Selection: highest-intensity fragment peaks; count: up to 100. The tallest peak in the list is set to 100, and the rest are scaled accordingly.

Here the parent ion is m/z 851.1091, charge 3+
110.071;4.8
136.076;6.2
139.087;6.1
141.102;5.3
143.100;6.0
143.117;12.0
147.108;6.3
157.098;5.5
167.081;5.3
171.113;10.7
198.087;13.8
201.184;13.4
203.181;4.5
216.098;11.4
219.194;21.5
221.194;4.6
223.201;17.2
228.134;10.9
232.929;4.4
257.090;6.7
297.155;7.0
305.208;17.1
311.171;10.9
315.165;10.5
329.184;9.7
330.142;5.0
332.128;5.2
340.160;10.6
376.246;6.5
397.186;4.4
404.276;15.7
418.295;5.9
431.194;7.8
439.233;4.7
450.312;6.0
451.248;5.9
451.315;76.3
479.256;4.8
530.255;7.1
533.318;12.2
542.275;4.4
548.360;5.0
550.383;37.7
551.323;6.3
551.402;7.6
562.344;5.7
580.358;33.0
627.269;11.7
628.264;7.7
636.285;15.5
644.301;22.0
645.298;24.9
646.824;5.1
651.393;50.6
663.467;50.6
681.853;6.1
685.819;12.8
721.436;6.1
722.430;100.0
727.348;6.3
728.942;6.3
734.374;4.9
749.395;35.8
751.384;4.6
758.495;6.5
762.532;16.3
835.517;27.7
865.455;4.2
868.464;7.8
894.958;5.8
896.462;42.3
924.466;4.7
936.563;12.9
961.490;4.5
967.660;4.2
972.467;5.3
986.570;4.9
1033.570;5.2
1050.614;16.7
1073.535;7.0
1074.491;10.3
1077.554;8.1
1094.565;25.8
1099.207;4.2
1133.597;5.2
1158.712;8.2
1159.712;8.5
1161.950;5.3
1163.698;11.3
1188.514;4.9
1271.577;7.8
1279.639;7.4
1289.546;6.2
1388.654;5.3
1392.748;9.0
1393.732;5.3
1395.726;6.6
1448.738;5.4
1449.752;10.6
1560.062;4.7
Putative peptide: AVGSSQNPSM(ox)VNTVLNTIAAEK(itraq8)
Confidence: probable
Not ruled out: AVGSSQNP(ox)SMVNTVLNTIAAEK(itraq8) (unlikely)
Modifications: oxidation on M10 and an iTRAQ 8-plex tag on K22
Molecular formula: C100[13C]7H183N30[15N]O38S
Precursor mass error: -8.3 ppm
Intensity explained: 40%
Taxon: Phaeodactylum tricornutum
Neutral mass: 2550.305 Da
Peak assignments (top candidate): 143.117 (a(2)) | 171.113 (b(2)) | 228.134 (b(3)) | 297.155 (b(4)-H2O) | 315.165 (b(4)) | 330.142 (int SQN) | 332.128 (int PSM(ox)) | 340.160 (int QNP) | 431.194 (int PSM(ox)V) | 451.315 (y(1)) | 530.255 (b(6)) | 562.344 (y(2)-H2O) | 580.358 (y(2)) | 627.269 (b(7)-NH3) | 644.301 (b(7)) | 651.393 (y(3)) | 722.430 (y(4)) | 835.517 (y(5)) | 936.563 (y(6)) | 1033.570 (y(7)-NH3) | 1050.614 (y(7)) | 1074.491 (b(11)) | 1163.698 (y(8)) | 1188.514 (b(12)) | 1271.577 (b(13)-H2O) | 1388.654 (b(14))

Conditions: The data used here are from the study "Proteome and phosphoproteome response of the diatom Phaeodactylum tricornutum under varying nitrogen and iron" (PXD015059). Organism: Phaeodactylum tricornutum. Sample conditions: material: cells. Digestion protease: trypsin. The instrument in this experiment was LTQ Orbitrap Velos.